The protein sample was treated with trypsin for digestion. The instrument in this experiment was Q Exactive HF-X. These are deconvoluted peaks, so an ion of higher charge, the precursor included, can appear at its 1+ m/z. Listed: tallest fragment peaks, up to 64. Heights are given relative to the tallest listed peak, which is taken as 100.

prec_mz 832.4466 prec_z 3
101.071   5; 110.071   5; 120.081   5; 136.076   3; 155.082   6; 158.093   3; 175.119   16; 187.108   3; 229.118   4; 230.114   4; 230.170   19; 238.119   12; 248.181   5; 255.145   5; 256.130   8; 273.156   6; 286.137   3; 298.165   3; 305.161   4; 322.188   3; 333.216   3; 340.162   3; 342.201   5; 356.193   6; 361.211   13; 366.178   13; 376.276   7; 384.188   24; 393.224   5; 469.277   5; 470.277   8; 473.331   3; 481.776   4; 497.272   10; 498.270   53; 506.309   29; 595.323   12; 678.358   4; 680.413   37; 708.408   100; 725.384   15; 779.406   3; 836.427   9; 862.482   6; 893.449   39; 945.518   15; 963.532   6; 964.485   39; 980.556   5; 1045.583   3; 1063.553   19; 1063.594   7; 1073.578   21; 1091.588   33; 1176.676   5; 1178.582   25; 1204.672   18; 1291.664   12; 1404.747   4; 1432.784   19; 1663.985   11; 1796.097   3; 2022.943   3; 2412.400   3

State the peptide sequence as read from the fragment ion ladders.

The precursor sits at m/z 832.4466 with charge 3+, so the neutral mass is 2494.318 Da.

y series, read from the C-terminus, beginning at water plus a proton (19.018):
y1 175.119: +156.101 = R
y2 322.188: +147.069 = F
y3 393.224: +71.036 = A
y4 506.309: +113.085 = L/I
y6 678.358: +172.049 = possibly D + G (order not shown)
y7 779.406: +101.048 = T
y8 836.427: +57.021 = G
y9 893.449: +57.022 = G
y10 964.485: +71.036 = A
y11 1063.553: +99.068 = V
y12 1178.582: +115.029 = D
y13 1291.664: +113.082 = L/I
y14 1404.747: +113.083 = L/I
From the last y ion up to MH+: 1090.58 = a stretch that the mass alone does not identify

Take a proton (1.007) as the start and read the b series from the N-terminus:
b1 361.211: +360.204 = M with the terminal +229.16
b2 498.270: +137.059 = H
b3 595.323: +97.053 = P
b4 708.408: +113.085 = L/I
b6 862.482: +154.074 = possibly G + P (order not shown)
b7 963.532: +101.050 = T
b8 1091.588: +128.056 = Q
b9 1204.672: +113.084 = L/I
b11 1432.784: +228.112 = possibly D + L/I, or E + V, or M + P (order not shown)

So far the sequence reads (+229.16)-MHPL<gap 154.074>TQLLDVAGGT<gap 172.049>LAFR, with masses in place of the unread parts. I and L are not distinguished.

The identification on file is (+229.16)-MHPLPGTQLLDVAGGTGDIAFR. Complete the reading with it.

The gap of 154.074 is PG, calculated 154.074.
The gap of 172.049 is GD, calculated 172.048.
Total: 2494.321 Da calculated, 2494.318 Da from the precursor.

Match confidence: 0.99
Matched peaks:
m/z 175.119: y1
m/z 322.188: y2
m/z 393.224: y3
m/z 506.309: y4
m/z 678.358: y6
m/z 779.406: y7
m/z 836.427: y8
m/z 893.449: y9
m/z 964.485: y10
m/z 1063.553: y11
m/z 1178.582: y12
m/z 1291.664: y13
m/z 1404.747: y14
m/z 361.211: b1
m/z 498.270: b2
m/z 595.323: b3
m/z 298.165: b3²⁺
m/z 708.408: b4
m/z 862.482: b6
m/z 963.532: b7
m/z 1091.588: b8
m/z 1204.672: b9
m/z 1432.784: b11
m/z 158.093: y1-NH3
m/z 305.161: y2-NH3
m/z 945.518: b7-H2O
m/z 1073.578: b8-H2O
m/z 333.216: a1
m/z 470.277: a2
m/z 680.413: a4
m/z 1063.594: a8
m/z 1176.676: a9
m/z 155.082: int PG
m/z 229.118: int LD
m/z 230.114: int TQ
m/z 238.119: int PGT-H2O
m/z 256.130: int PGT
m/z 342.201: int LLD
m/z 384.188: int PGTQ
m/z 497.272: int PGTQL
m/z 101.071: imm Q
m/z 110.071: imm H
m/z 120.081: imm F
m/z 230.170: cleaved tag